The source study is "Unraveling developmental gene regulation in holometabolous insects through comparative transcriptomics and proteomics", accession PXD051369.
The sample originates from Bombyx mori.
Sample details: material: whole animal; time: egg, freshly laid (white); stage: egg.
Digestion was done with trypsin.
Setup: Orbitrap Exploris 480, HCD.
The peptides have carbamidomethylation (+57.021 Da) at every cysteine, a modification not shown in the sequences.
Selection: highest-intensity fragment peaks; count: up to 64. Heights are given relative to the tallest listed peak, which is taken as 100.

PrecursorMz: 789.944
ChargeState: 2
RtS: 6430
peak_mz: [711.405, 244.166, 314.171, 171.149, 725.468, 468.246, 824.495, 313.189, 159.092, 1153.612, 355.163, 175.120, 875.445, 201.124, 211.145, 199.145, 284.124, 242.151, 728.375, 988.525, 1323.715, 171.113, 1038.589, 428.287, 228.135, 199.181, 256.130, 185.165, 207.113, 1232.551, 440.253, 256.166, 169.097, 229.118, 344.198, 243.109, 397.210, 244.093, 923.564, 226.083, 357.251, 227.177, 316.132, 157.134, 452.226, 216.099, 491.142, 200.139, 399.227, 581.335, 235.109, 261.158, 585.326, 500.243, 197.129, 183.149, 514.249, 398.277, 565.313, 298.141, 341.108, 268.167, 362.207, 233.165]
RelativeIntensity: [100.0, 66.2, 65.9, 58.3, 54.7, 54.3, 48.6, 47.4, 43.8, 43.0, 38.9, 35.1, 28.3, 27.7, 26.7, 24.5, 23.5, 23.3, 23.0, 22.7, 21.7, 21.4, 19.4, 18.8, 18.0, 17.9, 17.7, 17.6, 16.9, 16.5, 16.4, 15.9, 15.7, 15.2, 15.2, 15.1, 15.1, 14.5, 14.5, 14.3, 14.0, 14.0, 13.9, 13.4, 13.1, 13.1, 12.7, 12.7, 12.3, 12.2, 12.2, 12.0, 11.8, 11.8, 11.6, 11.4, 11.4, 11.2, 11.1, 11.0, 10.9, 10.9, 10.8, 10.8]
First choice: AALGLDDVLPADALPK - near certain, 99%
Modifications: none
Intensity explained: 39%
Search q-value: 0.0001
Species: Bombyx mori
Fragment assignments: 242.15: internal ALG, 244.17: y2, 256.17: b3, 284.12: internal PAD, 313.19: b4, 355.16: internal PADA, 357.25: y3, 397.21: internal LPAD, 399.23: internal LGLD, 428.29: y4, 468.25: internal PADAL, 711.41: y7, 824.50: y8, 923.56: y9, 1038.59: y10, 1153.61: y11, 1323.72: y13